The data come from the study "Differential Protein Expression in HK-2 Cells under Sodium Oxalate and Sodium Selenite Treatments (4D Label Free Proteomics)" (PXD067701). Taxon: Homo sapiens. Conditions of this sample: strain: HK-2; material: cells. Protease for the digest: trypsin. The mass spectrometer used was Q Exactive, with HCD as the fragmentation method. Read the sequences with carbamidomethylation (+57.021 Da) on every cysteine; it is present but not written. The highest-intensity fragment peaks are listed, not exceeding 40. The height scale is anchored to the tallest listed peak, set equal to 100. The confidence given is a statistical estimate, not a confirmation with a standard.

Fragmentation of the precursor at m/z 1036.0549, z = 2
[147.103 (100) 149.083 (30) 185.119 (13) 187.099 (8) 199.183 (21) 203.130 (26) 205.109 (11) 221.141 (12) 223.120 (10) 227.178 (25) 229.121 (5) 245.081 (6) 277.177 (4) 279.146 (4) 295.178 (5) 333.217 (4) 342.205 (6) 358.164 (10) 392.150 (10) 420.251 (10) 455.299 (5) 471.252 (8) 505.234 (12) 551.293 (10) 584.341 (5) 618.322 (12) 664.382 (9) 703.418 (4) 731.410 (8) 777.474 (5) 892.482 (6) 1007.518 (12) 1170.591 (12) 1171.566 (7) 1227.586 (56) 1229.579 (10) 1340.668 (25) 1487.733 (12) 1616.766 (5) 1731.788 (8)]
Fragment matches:
y_3 333.217
y_4 420.251
y_5 551.293
y_6 664.382
y_7 777.474
y_8 892.482
y_9 1007.518
y_10 1170.591
y_11 1227.586
y_12 1340.668
y_13 1487.733
y_14 1616.766
y_15 1731.788
b_2 227.178
b_4 455.299
b_5 584.341
b_6 731.410
a_2 199.183
internal LD 229.121
internal DE 245.081
internal LLD 342.205
internal LDE 358.164
internal DEF 392.150
internal LLDE 471.252
internal LDEF 505.234
Top candidate: LLLDEFLGYDDILMSSVK 0.99
Modifications: none; Elemental formula: C95H151N19O30S; Explained intensity: 54%; Backbone bonds with an ion: 14 of 17; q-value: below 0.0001; From protein: Membralin (TMEM259, Q4ZIN3); Residues: 254-271; Taxon: Homo sapiens; Order not fixed by the main ion series: S16-K18